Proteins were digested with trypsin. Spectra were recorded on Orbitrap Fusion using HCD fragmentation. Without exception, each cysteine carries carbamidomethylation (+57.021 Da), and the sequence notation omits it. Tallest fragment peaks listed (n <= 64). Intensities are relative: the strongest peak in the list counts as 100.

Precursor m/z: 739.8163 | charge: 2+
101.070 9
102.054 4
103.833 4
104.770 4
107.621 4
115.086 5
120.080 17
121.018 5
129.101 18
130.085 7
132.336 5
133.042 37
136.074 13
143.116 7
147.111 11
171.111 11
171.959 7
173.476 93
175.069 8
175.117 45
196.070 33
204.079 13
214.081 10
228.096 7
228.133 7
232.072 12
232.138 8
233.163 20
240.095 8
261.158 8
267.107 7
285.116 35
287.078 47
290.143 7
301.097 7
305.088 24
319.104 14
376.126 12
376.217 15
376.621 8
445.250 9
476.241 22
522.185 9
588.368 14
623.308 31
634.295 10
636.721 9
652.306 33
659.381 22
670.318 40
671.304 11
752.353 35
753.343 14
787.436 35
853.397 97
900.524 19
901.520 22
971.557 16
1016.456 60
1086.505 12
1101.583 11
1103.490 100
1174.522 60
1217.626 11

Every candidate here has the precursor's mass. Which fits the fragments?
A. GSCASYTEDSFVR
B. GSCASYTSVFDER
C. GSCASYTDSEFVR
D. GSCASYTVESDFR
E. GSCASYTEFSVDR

Answer: E, GSCASYTEFSVDR. The number of matched b and y ions is 9 for A, 8 for B, 8 for C, 8 for D and 11 for E.

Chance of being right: 0.99
Peak assignments:
175.117	y1
290.143	y2
476.241	y4
623.308	y5
752.353	y6
853.397	y7
1016.456	y8
1103.490	y9
1174.522	y10
305.088	b3
376.126	b4
287.078	b3-H2O
204.079	internal CA-CO
232.072	internal CA
319.104	internal SCA
102.054	imm. E
120.080	imm. F
133.042	imm. C(cam)
136.074	imm. Y
Probable second peptide in the scan: SSNSEAIQTINVGR [z=2] - b2 175.069, y2 232.138, y4 445.250, y6 659.381, y7 787.436, y9 971.557